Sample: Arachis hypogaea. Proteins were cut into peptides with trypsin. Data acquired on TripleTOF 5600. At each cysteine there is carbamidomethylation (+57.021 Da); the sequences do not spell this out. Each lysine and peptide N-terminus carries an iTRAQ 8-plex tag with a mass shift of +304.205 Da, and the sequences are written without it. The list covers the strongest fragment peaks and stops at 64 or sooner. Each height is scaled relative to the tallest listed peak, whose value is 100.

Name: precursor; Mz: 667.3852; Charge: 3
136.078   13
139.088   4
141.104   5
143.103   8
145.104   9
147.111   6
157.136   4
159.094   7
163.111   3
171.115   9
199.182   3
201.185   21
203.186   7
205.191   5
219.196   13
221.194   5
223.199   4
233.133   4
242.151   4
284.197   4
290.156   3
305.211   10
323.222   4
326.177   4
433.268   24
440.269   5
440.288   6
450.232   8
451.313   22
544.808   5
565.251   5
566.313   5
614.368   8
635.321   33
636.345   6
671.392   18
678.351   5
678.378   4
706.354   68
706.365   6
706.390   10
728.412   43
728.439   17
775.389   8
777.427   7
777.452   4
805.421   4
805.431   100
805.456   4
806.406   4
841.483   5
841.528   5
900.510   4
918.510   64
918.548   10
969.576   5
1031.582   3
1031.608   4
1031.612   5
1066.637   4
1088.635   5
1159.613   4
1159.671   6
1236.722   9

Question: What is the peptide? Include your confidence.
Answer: QSDAVLLGAIGGYK
Confidence: almost certain

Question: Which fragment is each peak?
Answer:
mz,ion
136.078,Y immonium
284.197,int. AVL
305.211,intact tag
433.268,b1
451.313,y1
614.368,y2
635.321,b3
671.392,y3
706.365,b4
728.412,y4
805.431,b5
900.510,b6-H2O
918.510,b6
969.576,y7
1031.608,b7
1088.635,b8
1159.671,b9